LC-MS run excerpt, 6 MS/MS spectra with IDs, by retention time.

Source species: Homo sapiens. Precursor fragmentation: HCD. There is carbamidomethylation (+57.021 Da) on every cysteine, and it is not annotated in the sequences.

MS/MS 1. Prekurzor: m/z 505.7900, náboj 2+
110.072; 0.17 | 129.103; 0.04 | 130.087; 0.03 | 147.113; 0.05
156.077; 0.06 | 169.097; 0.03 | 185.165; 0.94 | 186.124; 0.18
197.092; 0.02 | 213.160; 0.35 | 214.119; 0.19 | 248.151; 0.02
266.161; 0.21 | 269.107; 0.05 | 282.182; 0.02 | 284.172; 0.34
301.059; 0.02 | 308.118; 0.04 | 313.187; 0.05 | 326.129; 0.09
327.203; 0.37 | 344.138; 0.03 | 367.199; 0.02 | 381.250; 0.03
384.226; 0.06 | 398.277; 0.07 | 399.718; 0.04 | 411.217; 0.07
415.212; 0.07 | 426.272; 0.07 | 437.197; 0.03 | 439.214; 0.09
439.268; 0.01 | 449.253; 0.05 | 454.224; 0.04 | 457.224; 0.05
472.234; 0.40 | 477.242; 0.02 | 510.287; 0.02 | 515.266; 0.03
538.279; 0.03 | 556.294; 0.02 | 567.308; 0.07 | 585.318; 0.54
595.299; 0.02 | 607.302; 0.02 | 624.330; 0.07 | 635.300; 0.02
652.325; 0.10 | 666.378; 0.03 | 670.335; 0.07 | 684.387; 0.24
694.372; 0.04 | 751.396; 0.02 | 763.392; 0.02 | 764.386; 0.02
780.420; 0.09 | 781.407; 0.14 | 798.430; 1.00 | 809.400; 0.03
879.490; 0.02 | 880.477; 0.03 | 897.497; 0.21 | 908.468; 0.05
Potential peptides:
  IVNVIGMHK (0.90)
Calculated mass: 1009.5743 Da
Explained intensity: 83%
Stretches of unproven order: none
Interpreted peaks: 147.11: y1, 284.17: y2, 415.21: y3, 472.23: y4, 585.32: y5, 684.39: y6, 798.43: y7, 399.72: y7++, 897.50: y8, 449.25: y8++, 213.16: b2, 327.20: b3, 426.27: b4, 129.10: y1-H2O, 130.09: y1-NH3, 266.16: y2-H2O, 454.22: y4-H2O, 781.41: y7-NH3, 880.48: y8-NH3, 185.17: a2, 398.28: a4, 186.12: internal-VN-CO, 214.12: internal-VN, 269.11: internal-MH, 313.19: internal-VNV, 326.13: internal-GMH, 384.23: internal-NVIG, 439.21: internal-IGMH, 110.07: immonium H

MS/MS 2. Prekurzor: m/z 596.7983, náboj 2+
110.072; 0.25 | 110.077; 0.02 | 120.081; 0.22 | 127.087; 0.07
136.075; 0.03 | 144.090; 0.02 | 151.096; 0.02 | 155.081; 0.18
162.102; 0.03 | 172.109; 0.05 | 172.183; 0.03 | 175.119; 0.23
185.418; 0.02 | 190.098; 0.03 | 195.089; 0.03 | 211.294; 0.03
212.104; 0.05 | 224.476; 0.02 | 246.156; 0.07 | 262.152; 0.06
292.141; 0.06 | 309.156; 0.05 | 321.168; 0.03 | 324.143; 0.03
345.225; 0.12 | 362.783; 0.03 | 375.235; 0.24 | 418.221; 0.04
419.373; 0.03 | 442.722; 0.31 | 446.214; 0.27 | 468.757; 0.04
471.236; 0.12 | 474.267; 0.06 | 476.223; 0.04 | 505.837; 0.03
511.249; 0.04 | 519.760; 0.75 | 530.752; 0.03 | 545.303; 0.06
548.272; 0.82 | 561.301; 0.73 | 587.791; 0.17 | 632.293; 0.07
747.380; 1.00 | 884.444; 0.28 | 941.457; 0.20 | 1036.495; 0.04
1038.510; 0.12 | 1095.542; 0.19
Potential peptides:
  PGPGHWGELSR (0.99)
Calculated mass: 1191.5785 Da
Explained intensity: 85%
Stretches of unproven order: G7-E8
Interpreted peaks: 175.12: y1, 262.15: y2, 375.24: y3, 561.30: y5, 747.38: y6, 884.44: y7, 442.72: y7++, 941.46: y8, 471.24: y8++, 1038.51: y9, 519.76: y9++, 1095.54: y10, 548.27: y10++, 155.08: b2, 309.16: b4, 446.21: b5, 632.29: b6, 511.25: y9-NH3++, 127.09: a2, 418.22: a5, 587.79: parent-H2O++, 195.09: internal-GH, 212.10: internal-GPG, 292.14: internal-PGH, 110.07: immonium H

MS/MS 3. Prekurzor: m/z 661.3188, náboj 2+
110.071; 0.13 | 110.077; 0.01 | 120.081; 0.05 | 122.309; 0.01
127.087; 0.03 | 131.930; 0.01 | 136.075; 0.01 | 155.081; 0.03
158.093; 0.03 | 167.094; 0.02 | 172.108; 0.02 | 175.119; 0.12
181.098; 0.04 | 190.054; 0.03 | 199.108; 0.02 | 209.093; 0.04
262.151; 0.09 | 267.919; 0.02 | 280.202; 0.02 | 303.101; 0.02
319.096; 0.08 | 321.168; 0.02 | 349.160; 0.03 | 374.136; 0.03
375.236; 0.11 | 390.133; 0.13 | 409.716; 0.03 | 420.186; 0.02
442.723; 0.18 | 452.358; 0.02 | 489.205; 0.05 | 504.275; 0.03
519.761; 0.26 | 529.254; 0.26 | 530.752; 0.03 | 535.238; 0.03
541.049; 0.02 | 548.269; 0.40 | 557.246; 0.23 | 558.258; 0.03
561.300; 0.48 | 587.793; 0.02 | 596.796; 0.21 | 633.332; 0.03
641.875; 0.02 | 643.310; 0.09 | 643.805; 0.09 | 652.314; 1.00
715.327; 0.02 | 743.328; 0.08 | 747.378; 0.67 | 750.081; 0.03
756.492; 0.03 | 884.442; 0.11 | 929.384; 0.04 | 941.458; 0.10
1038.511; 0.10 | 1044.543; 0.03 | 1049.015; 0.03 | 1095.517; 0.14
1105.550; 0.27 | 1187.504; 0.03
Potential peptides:
  EPGPGHWGELSR (0.99)
Calculated mass: 1320.6211 Da
Explained intensity: 73%
Stretches of unproven order: none
Interpreted peaks: 175.12: y1, 262.15: y2, 375.24: y3, 504.28: y4, 561.30: y5, 747.38: y6, 884.44: y7, 442.72: y7++, 941.46: y8, 1038.51: y9, 519.76: y9++, 548.27: y10++, 596.80: y11++, 530.75: b10++, 158.09: y1-NH3, 587.79: y11-H2O++, 209.09: b2-H2O, 420.19: b5-H2O, 557.25: b6-H2O, 743.33: b7-H2O, 929.38: b9-H2O, 199.11: a2, 652.31: parent-H2O++, 127.09: internal-PG-CO, 155.08: internal-PG, 349.16: internal-GPGH, 535.24: internal-PGHWG, 110.07: immonium H

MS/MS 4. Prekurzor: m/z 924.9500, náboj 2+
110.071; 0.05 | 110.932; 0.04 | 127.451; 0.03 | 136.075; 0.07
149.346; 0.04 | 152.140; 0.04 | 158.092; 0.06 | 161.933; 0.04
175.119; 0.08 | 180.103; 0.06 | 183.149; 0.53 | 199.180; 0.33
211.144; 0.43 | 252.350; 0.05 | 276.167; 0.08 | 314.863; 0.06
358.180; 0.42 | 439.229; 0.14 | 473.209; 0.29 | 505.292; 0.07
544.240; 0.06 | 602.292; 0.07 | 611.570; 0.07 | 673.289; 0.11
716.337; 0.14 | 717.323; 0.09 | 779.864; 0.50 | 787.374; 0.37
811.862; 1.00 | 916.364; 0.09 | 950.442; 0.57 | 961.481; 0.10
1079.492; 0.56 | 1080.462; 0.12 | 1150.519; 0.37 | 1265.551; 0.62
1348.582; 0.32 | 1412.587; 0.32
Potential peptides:
  LIPLM[Oxidation]DAEYANYYTR (0.99)
Calculated mass: 1847.8764 Da
Explained intensity: 88%
Stretches of unproven order: P3-L4
Interpreted peaks: 175.12: y1, 276.17: y2, 439.23: y3, 602.29: y4, 716.34: y5, 787.37: y6, 950.44: y7, 1079.49: y8, 1150.52: y9, 1265.55: y10, 1412.59: y11, 811.86: y13++, 158.09: y1-NH3, 1348.58: y11-CH4SO, 779.86: y13-CH4SO++, 199.18: a2, 183.15: internal-IP-CO, 211.14: internal-IP, 358.18: internal-PLM[Oxidation], 473.21: internal-PLM[Oxidation]D, 673.29: internal-PLM[Oxidation]DAE, 136.08: immonium Y

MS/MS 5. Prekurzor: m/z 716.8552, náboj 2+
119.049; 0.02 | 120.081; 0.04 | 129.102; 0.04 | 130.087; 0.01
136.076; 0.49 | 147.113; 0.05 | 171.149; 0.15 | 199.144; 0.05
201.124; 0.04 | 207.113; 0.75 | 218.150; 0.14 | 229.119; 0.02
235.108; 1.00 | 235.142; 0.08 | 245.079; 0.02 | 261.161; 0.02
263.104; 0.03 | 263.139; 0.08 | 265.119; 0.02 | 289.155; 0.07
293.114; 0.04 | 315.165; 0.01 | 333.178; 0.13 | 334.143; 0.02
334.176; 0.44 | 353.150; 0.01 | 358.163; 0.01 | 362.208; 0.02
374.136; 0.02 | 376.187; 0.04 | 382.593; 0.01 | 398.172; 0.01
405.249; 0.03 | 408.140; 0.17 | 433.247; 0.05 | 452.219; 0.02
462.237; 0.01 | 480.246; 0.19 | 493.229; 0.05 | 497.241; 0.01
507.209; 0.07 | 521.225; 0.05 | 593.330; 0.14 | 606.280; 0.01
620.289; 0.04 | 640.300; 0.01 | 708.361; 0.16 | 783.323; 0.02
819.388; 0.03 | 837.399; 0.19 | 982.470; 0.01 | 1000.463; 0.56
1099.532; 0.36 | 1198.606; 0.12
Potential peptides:
  AYVVYEDIFDAK (0.99)
Calculated mass: 1431.6922 Da
Explained intensity: 94%
Stretches of unproven order: A1-Y2
Interpreted peaks: 147.11: y1, 218.15: y2, 333.18: y3, 480.25: y4, 593.33: y5, 708.36: y6, 837.40: y7, 1000.46: y8, 1099.53: y9, 1198.61: y10, 235.11: b2, 334.18: b3, 433.25: b4, 129.10: y1-H2O, 130.09: y1-NH3, 201.12: y2-NH3, 315.17: y3-H2O, 462.24: y4-H2O, 819.39: y7-H2O, 207.11: a2, 405.25: a4, 171.15: internal-VV-CO, 199.14: internal-VV, 229.12: internal-DI, 245.08: internal-ED, 261.16: internal-IF, 263.10: internal-FD, 263.14: internal-YV, 265.12: internal-YE-CO, 293.11: internal-YE, 334.14: internal-FDA, 358.16: internal-EDI, 362.21: internal-YVV, 376.19: internal-DIF, 408.14: internal-YED, 507.21: internal-VYED, 521.23: internal-YEDI, 120.08: immonium F, 136.08: immonium Y

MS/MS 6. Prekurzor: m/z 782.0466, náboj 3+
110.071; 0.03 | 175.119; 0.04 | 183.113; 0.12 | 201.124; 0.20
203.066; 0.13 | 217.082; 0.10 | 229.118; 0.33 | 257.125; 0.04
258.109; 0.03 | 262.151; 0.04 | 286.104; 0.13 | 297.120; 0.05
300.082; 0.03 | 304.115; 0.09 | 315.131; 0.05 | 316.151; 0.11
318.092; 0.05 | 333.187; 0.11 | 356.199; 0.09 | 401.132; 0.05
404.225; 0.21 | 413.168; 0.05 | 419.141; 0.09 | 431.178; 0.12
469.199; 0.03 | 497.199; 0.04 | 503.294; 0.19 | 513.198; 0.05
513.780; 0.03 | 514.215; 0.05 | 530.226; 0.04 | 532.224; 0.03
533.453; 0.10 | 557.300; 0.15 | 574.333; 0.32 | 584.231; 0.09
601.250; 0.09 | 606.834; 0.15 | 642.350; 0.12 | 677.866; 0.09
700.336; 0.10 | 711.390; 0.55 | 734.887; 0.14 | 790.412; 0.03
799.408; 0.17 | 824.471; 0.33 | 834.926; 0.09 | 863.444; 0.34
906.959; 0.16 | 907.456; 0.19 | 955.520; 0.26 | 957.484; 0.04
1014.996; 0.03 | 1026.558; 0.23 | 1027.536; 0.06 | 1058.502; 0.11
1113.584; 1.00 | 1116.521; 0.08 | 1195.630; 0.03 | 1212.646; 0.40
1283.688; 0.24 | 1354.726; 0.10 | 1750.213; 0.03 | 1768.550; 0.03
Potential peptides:
  LDSDTSGAENAAVSAMLHAVAASR (0.99)
Calculated mass: 2343.1125 Da
Explained intensity: 91%
Stretches of unproven order: L1-D2
Interpreted peaks: 175.12: y1, 262.15: y2, 333.19: y3, 404.23: y4, 503.29: y5, 574.33: y6, 711.39: y7, 356.20: y7++, 824.47: y8, 955.52: y9, 1026.56: y10, 513.78: y10++, 1113.58: y11, 557.30: y11++, 1212.65: y12, 606.83: y12++, 1283.69: y13, 642.35: y13++, 1354.73: y14, 677.87: y14++, 734.89: y15++, 799.41: y16++, 834.93: y17++, 863.44: y18++, 906.96: y19++, 957.48: y20++, 1015.00: y21++, 1058.50: y22++, 229.12: b2, 316.15: b3, 431.18: b4, 532.22: b5, 1195.63: y12-NH3, 790.41: y16-H2O++, 413.17: b4-H2O, 514.22: b5-H2O, 601.25: b6-H2O, 201.12: a2, 203.07: internal-DS, 217.08: internal-DT, 257.13: internal-NAA, 258.11: internal-GAE, 286.10: internal-SDT-H2O, 297.12: internal-AEN-H2O, 300.08: internal-DSD-H2O, 304.12: internal-SDT, 315.13: internal-AEN, 318.09: internal-DSD, 419.14: internal-DSDT, 110.07: immonium H, 907.46: y19++ isotope